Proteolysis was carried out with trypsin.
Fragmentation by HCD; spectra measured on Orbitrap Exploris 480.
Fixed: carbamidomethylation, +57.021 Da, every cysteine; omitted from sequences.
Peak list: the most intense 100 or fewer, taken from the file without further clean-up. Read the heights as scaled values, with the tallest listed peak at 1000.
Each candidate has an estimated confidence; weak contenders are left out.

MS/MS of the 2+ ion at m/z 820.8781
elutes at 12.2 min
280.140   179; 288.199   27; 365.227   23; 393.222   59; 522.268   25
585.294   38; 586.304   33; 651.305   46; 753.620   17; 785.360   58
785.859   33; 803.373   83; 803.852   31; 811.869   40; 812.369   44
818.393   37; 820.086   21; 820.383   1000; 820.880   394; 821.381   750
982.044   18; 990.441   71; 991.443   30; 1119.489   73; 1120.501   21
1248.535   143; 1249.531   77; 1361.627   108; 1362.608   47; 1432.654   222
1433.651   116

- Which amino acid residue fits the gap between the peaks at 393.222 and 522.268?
  Gap: 129.046 | Match: glutamate (E) | Residue mass: 129.043

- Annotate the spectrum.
  b3 280.140
y2 288.199
a4 365.227
b4 393.222
b5 522.268
y5-NH3 585.294
b6 651.305
y14++ 785.360
y14++ iso1 785.859
precursor-H2O++ 811.869
precursor-NH3++ 812.369
y7 818.393
precursor++ 820.880
precursor++ iso1 821.381
y9 990.441
y9 iso1 991.443
y10 1119.489
y10 iso1 1120.501
y11 1248.535
y11 iso1 1249.531
y12 1361.627
y13 1432.654
y13 iso1 1433.651

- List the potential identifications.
  * AHAIEEGDSEANEIR | secure

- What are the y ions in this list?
  y2, y7, y9, y10, y11, y12, y13 and y14.